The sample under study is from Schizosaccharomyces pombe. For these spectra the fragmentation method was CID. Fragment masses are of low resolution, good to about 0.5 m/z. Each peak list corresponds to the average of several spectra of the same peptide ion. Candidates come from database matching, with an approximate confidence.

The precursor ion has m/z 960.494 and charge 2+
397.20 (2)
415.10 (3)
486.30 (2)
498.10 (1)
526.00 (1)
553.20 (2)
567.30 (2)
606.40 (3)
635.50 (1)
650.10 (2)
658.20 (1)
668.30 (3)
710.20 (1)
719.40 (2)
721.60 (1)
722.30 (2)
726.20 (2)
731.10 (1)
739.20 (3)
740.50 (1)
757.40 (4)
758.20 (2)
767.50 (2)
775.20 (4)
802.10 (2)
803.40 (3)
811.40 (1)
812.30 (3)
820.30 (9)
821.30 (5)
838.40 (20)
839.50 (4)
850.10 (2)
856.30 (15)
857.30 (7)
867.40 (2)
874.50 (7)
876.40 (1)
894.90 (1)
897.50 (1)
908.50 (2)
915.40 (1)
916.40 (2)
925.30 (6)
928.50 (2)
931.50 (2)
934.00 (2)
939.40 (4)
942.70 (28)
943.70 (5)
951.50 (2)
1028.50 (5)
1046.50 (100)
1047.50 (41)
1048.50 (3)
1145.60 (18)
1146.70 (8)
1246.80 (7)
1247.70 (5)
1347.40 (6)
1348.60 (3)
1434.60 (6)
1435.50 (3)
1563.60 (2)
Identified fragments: b5 at 486.30, y6 at 606.40, b8-H2O at 757.40, b8 at 775.20, y8-NH3 at 803.40, y8 at 820.30, y8 13C at 821.30, b9-H2O at 856.30, b9-H2O 13C at 857.30, b9 at 874.50, parent-H2O++ at 951.50, y10-H2O at 1028.50, y10 at 1046.50, y10 13C at 1047.50, y11 at 1145.60, y11 13C at 1146.70, y14 at 1434.60, y14 13C at 1435.50
ID: APTSESTTVPETIVASTTK (very high, 99%)
Modified residues: none
Chemical formula: C81H138N20O33
Calculated monoisotopic mass: 1918.9735 Da
Residues the ladder does not order: A1-E5, S6-T8, P10-E11, T12-I13, V14-K19